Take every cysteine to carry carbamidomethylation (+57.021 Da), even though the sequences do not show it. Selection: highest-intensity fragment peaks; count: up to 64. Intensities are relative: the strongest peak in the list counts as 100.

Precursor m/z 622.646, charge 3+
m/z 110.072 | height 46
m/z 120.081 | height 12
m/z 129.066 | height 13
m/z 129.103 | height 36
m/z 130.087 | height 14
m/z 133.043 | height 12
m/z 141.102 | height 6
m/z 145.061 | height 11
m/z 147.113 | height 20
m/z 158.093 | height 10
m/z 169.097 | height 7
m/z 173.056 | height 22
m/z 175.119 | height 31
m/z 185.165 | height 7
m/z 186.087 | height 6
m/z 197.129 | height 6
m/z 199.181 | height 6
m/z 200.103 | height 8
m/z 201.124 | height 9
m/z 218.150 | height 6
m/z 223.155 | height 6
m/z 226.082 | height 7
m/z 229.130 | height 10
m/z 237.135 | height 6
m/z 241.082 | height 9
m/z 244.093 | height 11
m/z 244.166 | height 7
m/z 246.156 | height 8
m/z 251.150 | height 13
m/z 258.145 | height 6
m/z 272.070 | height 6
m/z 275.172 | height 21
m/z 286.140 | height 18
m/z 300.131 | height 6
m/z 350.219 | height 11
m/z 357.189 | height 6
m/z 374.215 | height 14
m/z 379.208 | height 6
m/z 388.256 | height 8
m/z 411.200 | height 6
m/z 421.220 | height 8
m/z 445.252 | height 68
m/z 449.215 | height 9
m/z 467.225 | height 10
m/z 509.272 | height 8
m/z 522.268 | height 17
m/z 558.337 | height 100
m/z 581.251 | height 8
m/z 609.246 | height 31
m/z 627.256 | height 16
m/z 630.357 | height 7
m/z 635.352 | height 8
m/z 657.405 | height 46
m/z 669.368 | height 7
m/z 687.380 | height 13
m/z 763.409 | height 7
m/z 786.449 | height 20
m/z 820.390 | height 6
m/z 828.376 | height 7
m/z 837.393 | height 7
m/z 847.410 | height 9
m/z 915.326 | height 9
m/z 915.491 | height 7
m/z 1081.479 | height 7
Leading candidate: ESLHCPLNEEVIAQAR - secure
Modifications: only the fixed ones
Elemental formula: C78H128N24O27S
Intensity explained: 56%
Protein: E3 ubiquitin-protein ligase UBR1 (Ubr1, O70481)
Location: 176-191
Taxon: Mus musculus
Assignments: {"immonium H": 110.072, "immonium C(cam)": 133.043, "y1-NH3": 158.093, "y1": 175.119, "int AQ": 200.103, "int SL": 201.124, "int LH-CO": 223.155, "int NE-H2O": 226.082, "y2-NH3": 229.130, "int NE": 244.093, "y2": 246.156, "int LH": 251.150, "y3-NH3": 357.189, "y3": 374.215, "y4": 445.252, "b4-H2O": 449.215, "b4": 467.225, "y5": 558.337, "b5-H2O": 609.246, "b5": 627.256, "y6": 657.405, "y7": 786.449, "b7": 837.393, "y8": 915.491}

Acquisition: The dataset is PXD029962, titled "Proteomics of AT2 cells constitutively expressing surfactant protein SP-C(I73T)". Sample from Mus musculus. Experimental condition: strain: C57BL/6J; material: isolated lung alveolar type 2 cells; genotype: Sftpc I73T knock-in (I73T/CreERT). Protease used: trypsin. Measured on Q Exactive HF (HCD).